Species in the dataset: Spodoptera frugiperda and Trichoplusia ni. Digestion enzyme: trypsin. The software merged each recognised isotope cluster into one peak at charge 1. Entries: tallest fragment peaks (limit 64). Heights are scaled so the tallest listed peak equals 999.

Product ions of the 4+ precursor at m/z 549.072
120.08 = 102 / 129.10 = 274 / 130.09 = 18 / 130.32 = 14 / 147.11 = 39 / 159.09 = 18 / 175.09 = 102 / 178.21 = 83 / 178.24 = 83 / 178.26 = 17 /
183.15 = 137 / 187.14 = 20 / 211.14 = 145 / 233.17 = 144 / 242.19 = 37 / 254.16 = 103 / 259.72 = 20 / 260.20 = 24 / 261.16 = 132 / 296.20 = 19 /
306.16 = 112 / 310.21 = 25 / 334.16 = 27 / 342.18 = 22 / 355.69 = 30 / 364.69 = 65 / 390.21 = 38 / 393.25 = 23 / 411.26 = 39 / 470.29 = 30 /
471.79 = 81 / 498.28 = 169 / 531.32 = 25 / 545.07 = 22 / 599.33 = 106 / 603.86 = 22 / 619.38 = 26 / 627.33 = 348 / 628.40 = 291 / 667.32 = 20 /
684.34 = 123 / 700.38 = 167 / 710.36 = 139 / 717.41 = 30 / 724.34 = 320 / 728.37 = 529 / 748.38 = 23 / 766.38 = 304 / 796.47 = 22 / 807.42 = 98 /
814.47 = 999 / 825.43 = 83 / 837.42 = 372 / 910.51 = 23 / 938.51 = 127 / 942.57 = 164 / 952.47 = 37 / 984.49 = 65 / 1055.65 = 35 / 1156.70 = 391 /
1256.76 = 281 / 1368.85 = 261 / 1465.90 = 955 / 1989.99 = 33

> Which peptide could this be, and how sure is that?
RPPFETPLVTLKPSVAEALK
ID confidence: 99%
Not ruled out: nothing close

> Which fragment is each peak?
120.08 -> F immonium; 129.10 -> y1-H2O+; 130.09 -> y1-NH3+; 147.11 -> y1+; 183.15 -> int. PL-CO; 211.14 -> int. PL; 242.19 -> y2-H2O+; 254.16 -> b2+; 260.20 -> y2+; 310.21 -> int. PLV; 342.18 -> int. PPF; 355.69 -> b6-H2O++; 364.69 -> b6++; 411.26 -> int. TPLV; 470.29 -> a4+; 471.79 -> y9++; 498.28 -> b4+; 531.32 -> y5+; 599.33 -> a5+; 619.38 -> y12-H2O++; 627.33 -> b5+; 700.38 -> y7-NH3+; 710.36 -> b6-H2O+; 717.41 -> y7+; 728.37 -> b6+; 807.42 -> b7-H2O+; 814.47 -> y8+; 825.43 -> b7+; 910.51 -> a8+; 938.51 -> b8+; 942.57 -> y9+; 1055.65 -> y10+; 1156.70 -> y11+; 1368.85 -> y13+; 1465.90 -> y14+

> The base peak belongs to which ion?
The ion observed at m/z 814.47 is y8+. It represents the last 8 residues (PSVAEALK), charge 1+.

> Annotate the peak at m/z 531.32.
The peak at m/z 531.32 comes from y5+, that is, the last 5 residues (AEALK), charge 1+.